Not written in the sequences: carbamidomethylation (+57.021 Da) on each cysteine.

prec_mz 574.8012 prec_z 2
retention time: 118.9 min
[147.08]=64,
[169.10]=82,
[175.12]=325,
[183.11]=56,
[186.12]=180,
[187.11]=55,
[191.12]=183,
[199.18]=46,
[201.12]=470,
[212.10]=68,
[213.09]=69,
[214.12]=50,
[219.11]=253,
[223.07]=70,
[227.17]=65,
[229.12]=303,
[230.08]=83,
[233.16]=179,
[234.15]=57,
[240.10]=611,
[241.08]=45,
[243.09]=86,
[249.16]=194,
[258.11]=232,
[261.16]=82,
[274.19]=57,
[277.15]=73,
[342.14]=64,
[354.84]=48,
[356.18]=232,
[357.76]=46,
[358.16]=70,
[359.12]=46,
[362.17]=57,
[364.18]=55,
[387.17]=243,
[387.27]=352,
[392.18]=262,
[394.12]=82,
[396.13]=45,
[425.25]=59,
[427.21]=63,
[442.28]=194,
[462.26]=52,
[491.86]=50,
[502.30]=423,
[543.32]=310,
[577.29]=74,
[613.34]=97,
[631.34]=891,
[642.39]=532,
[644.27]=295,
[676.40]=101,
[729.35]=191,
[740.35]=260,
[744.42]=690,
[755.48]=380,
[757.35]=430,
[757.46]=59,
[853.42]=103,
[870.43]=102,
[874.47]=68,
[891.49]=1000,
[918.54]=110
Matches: {"EQFLEDLVR": 0.99}
Modified residues: none | Precursor mass error: +0.4 ppm | Intensity explained: 44% | Cleavages seen: 7 of 8 | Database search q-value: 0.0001 | Taxon: Bdellovibrio bacteriovorus | Precursor neutral mass: 1147.588 Da
What each peak is: y7 (891.49), y5 (631.34), y6 (744.42), b2-H2O (240.10), y4 (502.30), y3 (387.27), y1 (175.12), b3-H2O (387.17), b2 (258.11), int(FL-CO) (233.16), y5-H2O (613.34), int(FL) (261.16), int(LED) (358.16), y7-NH3 (874.47), y2 (274.19), b2-NH3 (241.08)
Another precursor seems to contribute: DLYLVTPGIR/2 at m/z 573.83, with b2 (229.12), b3 (392.18), y4 (442.28), y5 (543.32), y6 (642.39), y7 (755.48), y8 (918.54)

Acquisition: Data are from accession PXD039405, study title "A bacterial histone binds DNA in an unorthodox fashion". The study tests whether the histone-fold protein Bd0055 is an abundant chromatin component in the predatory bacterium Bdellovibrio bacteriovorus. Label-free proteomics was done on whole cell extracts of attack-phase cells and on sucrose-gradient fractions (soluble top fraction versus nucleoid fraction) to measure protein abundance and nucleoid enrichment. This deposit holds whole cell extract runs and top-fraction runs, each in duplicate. The protease used was trypsin. Fragmentation mode: HCD.